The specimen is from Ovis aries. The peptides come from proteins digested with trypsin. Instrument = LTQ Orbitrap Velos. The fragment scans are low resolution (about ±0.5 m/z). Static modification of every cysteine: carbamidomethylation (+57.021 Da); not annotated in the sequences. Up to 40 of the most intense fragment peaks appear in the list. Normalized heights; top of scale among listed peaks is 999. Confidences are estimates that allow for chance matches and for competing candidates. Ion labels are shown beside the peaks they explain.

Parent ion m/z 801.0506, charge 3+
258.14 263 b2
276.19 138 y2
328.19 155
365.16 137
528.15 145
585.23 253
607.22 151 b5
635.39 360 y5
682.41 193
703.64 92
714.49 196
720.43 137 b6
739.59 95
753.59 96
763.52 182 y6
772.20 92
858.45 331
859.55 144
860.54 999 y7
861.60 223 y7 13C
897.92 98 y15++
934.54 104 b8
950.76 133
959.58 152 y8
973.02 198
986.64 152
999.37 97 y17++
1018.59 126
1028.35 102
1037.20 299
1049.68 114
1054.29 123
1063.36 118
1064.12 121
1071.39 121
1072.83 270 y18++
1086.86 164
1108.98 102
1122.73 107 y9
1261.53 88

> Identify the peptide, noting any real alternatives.
PCFSDLTLDETYVPKPFDEK [99%]